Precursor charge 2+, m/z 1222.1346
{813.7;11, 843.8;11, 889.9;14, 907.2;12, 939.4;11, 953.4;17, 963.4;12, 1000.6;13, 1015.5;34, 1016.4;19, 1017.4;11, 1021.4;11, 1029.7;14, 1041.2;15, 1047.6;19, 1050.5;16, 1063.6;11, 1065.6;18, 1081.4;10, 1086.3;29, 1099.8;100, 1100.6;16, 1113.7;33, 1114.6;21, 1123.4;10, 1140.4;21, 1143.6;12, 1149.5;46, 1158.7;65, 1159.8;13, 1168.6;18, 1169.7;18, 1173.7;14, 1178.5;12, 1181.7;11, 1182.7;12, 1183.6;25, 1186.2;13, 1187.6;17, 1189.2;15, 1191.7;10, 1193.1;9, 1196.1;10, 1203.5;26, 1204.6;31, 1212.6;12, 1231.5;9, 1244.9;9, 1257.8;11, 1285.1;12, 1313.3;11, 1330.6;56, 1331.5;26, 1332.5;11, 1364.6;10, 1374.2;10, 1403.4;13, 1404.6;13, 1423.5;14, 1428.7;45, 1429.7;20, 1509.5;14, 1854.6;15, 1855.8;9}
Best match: VSTVTTHSSDSEVPSRVTEVVVK, probability 90%
Molecular formula: C103H175N29O39 | Calculated mass: 2442.2602 Da | Bond coverage: 5 of 22 | Protein match: Clusterin (Clu, Q06890) | Protein positions: 385-407 | Protein's organism: Mus musculus
Annotation:
1099.8 b21++
1330.6 b13
1149.5 b22++
1428.7 y13
1015.5 b10
1113.7 y10
1331.5 b13 iso1
1114.6 y10 iso1
1429.7 y13 iso1
1212.6 y11
1231.5 b12

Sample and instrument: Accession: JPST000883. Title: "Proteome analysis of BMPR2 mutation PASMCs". Material from Mus musculus was analysed. The sample: material: pulmonary artery smooth muscle cells; treatment: hypoxia. The digest was prepared with trypsin. For these measurements the instrument was Orbitrap Fusion ETD. Fragment tolerance: 0.5 m/z.